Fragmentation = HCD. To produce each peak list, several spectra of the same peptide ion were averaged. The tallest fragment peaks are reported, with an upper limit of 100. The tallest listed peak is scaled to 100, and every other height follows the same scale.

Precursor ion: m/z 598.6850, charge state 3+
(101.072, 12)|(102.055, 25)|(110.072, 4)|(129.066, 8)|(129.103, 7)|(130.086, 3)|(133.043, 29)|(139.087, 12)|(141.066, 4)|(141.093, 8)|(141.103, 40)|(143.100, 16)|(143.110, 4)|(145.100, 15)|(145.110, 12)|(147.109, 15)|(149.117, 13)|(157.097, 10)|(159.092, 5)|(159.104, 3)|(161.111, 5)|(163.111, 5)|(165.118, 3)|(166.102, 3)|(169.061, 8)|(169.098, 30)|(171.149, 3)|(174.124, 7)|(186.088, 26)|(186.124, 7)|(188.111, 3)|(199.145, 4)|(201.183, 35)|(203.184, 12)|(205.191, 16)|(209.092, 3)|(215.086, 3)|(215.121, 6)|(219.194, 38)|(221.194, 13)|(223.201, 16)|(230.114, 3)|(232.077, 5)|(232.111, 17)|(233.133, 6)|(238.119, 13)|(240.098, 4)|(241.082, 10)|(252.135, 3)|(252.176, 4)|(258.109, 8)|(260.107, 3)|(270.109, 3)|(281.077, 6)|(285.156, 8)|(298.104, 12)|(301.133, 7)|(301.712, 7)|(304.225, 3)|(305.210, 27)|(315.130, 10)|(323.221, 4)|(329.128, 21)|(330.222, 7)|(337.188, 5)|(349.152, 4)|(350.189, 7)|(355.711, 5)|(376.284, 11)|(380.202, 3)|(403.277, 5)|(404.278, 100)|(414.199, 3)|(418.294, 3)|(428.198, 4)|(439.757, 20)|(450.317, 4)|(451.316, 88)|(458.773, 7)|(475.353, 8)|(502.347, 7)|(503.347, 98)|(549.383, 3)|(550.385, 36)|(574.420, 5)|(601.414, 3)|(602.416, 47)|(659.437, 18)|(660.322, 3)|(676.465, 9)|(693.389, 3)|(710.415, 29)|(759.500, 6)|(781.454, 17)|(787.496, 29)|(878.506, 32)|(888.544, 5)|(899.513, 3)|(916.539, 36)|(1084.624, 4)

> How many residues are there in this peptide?
11 residues long.

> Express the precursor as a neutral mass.
The expression (m/z − 1.00728) × 3 evaluates to 1793.033 Da.

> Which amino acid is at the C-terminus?
Lysine [K].

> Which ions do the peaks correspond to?
ion	m/z
y1 +K(+304.21)	451.316
y2 +V	550.385
y3 +C(+57.02)	710.415
y3++	355.711
y4 +A	781.454
y5 +P	878.506
y5++	439.757
b1 +(+304.21)-V	404.278
b2 +V	503.347
b3 +V	602.416
b4 +G	659.437
b5 +Q	787.496
b6 +E	916.539
b8 +PA	1084.624
y3-NH3	693.389
b6-NH3	899.513
a1	376.284
a2	475.353
a3	574.420
a5	759.500
a6	888.544
int(VG-CO)	129.103
int(PA-CO)	141.103
int(VG)	157.097
int(PA)	169.098
int(VV-CO)	171.149
int(GQ)	186.088
int(VV)	199.145
int(QE-CO)	230.114
int(AC(+57.02))	232.077
int(C(+57.02)V-CO)	232.111
int(QE-H2O)	240.098
int(QE)	258.109
int(C(+57.02)V)	260.107
int(VGQ)	285.156
int(GQE)	315.130
int(PAC(+57.02))	329.128
int(VGQE)	414.199
int(PAC(+57.02)V)	428.198
imm. Q	101.072
imm. E	102.055
imm. C(cam)	133.043
cleaved tag	305.210

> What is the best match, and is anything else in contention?
(+304.21)-VVVGQEPAC(+57.02)VK(+304.21) (confident, 99%)

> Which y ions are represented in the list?
y1, y2, y3, y4 and y5.

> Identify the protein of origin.
Formate dehydrogenase-O iron-sulfur subunit (fdoH, P0AAJ5), residues 167 to 177.